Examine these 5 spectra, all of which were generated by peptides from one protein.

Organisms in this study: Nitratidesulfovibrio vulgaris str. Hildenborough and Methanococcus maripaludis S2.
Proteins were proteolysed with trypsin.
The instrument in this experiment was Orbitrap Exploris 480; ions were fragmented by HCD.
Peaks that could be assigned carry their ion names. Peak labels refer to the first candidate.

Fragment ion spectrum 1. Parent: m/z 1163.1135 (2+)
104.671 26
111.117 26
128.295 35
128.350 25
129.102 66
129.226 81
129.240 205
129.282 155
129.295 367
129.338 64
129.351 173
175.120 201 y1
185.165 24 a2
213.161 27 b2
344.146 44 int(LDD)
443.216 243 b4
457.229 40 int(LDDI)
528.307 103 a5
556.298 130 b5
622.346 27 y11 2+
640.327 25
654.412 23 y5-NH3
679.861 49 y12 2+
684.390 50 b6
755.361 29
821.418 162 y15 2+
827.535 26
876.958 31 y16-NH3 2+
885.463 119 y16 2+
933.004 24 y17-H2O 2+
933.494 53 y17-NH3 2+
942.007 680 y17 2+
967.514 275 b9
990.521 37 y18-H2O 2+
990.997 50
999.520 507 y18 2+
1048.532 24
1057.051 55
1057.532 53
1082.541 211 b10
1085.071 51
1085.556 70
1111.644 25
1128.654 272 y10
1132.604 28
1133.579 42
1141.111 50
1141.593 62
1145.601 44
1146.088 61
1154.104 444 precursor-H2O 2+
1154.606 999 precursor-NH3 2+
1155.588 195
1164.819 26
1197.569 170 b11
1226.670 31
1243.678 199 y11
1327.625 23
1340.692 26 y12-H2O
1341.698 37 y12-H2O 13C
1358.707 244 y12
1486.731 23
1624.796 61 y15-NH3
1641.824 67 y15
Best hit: VLDDIKPADDDETAGVNIIRR, 99%

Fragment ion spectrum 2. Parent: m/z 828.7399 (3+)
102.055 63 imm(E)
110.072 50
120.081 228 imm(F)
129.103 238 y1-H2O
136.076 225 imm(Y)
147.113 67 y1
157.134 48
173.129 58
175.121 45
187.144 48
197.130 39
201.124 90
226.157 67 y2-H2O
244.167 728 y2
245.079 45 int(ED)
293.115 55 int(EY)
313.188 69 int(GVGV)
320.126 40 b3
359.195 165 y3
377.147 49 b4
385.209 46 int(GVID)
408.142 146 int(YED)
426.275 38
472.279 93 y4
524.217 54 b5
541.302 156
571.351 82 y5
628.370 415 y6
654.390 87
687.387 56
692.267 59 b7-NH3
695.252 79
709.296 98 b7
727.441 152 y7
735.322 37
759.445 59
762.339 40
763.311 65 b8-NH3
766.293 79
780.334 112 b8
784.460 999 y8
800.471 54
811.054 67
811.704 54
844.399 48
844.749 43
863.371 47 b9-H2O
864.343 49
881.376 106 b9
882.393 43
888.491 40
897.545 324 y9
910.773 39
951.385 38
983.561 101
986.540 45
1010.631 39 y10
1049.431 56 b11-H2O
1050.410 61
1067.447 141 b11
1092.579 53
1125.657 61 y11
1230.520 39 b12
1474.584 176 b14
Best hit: DGFGFNAATGEYEDLIGVGVIDPK, 99%

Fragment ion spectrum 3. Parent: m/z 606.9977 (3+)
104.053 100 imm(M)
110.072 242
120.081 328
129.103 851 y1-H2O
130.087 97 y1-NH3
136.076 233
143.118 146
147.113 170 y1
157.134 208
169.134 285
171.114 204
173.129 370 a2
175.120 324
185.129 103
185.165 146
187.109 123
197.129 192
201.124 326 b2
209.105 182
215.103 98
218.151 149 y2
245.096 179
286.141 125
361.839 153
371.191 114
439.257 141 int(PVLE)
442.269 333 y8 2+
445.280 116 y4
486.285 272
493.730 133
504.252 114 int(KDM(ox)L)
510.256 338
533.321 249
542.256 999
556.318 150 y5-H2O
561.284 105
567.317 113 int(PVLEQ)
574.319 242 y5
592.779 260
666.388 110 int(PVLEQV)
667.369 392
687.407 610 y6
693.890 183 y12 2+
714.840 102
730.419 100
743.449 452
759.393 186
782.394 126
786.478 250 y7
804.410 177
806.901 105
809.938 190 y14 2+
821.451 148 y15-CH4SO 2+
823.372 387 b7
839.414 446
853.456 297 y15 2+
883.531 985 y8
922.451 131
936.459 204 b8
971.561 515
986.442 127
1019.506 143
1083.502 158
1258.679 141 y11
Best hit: ISTMKDM(ox)LPVLEQVAK, 98%

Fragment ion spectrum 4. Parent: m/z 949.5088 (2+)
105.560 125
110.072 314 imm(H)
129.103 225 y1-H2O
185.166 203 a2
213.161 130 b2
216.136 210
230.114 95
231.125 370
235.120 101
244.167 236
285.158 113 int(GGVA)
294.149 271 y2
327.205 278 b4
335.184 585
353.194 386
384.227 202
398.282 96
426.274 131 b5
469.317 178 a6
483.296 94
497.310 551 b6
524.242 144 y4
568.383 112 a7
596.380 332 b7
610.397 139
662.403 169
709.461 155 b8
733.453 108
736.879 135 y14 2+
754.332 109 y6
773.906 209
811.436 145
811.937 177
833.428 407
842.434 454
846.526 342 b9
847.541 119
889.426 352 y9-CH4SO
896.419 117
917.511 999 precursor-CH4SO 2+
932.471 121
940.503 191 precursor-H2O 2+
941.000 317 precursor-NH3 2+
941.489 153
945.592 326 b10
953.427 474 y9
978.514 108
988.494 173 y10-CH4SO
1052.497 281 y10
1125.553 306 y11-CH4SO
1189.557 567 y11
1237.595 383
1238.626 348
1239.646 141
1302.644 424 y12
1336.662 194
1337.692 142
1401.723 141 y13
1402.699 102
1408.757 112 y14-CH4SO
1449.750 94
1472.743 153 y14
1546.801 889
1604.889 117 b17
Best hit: LVGGVAVIHVGAATETEM(ox)K, 99%

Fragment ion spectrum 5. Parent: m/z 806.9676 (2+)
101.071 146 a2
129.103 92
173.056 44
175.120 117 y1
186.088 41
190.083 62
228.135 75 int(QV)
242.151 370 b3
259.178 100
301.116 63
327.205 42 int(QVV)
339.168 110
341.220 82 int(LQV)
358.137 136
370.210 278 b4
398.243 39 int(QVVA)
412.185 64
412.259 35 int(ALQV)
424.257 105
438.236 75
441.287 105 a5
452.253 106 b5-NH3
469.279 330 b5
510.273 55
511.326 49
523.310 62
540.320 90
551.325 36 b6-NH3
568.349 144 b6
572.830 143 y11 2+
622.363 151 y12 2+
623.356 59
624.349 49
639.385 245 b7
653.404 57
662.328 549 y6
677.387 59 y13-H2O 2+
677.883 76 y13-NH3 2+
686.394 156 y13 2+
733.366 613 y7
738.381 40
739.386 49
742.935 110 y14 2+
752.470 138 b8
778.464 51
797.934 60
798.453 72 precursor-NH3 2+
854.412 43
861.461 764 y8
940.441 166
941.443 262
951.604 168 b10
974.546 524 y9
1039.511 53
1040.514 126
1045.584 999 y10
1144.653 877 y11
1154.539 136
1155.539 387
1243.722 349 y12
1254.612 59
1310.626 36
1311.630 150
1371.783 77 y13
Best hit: GALQVVAIKAPGFGER, 99%
Probably co-isolated: DGQGVDVSDDISTFR (2+, m/z 805.87): b2 173.056, b3 301.116, b4 358.137, y4 510.273, y5 623.356, y6 738.381, y8 940.441, y9 1039.511, y10 1154.539, y12 1310.626

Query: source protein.
Chaperonin GroEL (groEL, Q72AL6, Nitratidesulfovibrio vulgaris).

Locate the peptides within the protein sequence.
ISTMKDMLPVLEQVAK (227-242), GALQVVAIKAPGFGER (269-284), LVGGVAVIHVGAATETEMK (372-390), VLDDIKPADDDETAGVNIIRR (425-445), DGFGFNAATGEYEDLIGVGVIDPK (474-497).

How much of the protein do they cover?
96 of 547 amino acid residues (18%).